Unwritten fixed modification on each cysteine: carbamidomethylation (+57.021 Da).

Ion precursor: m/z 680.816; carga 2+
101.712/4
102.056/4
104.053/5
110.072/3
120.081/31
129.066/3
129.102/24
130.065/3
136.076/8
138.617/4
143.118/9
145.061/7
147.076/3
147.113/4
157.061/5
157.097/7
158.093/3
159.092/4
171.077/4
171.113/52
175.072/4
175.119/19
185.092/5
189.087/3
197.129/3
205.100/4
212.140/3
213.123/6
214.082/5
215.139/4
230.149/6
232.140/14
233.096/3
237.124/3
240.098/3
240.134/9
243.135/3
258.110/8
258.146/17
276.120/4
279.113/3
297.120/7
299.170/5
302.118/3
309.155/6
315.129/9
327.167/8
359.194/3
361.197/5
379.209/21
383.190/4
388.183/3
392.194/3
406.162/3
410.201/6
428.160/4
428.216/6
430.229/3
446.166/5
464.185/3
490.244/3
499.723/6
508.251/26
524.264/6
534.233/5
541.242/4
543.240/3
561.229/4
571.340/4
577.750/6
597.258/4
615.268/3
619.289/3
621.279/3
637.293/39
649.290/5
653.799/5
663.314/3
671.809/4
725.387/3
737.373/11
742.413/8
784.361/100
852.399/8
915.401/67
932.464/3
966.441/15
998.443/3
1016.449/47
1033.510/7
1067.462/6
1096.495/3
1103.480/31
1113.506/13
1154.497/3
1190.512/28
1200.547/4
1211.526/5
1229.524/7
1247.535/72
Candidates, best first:
  IGSSTMFEEFGR - near certain, 99%
Monoisotopic mass: 1359.6129 Da
Matched intensity: 70%
Cleavages seen: 11 of 11
Protein: MI domain-containing protein (AXG93_960s1220, A0A176VG49)
Protein's organism: Marchantia polymorpha
Observed mass: 1359.617 Da
Stretches of unproven order: none
Explained peaks: 102.056 = immonium E | 104.053 = immonium M | 120.081 = immonium F | 143.118 = a2+ | 145.061 = int GS | 147.076 = int SS-CO | 157.061 = int SS-H2O | 158.093 = y1-NH3+ | 171.077 = int ST-H2O | 171.113 = b2+ | 175.072 = int SS | 175.119 = y1+ | 189.087 = int ST | 205.100 = int TM-CO | 230.149 = a3+ | 232.140 = y2+ | 233.096 = int TM | 240.134 = b3-H2O+ | 258.110 = int SST-H2O | 258.146 = b3+ | 276.120 = int SST | 279.113 = int MF | 327.167 = b4-H2O+ | 361.197 = y3-H2O+ | 379.209 = y3+ | 406.162 = int FEE | 428.216 = b5-H2O+ | 490.244 = y4-H2O+ | 499.723 = y8-H2O++ | 508.251 = y4+ | 543.240 = y9-H2O++ | 615.268 = y11-H2O++ | 637.293 = y5+ | 671.809 = precursor-H2O++ | 784.361 = y6+ | 915.401 = y7+ | 998.443 = y8-H2O+ | 1016.449 = y8+ | 1103.480 = y9+ | 1190.512 = y10+ | 1229.524 = y11-H2O+ | 1247.535 = y11+

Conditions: The sample was prepared from Marchantia polymorpha. Conditions of this sample: run type: fraction series; material: thallus with rhizoids; pooled conditions: Tak-1, Tak-2, Mpfer-1, Mpmri-1; extract: strong cation exchange fractionation; fraction: SCX fraction 8. The digestion used trypsin. The measurements used Q Exactive Plus as the mass spectrometer and HCD for fragmentation.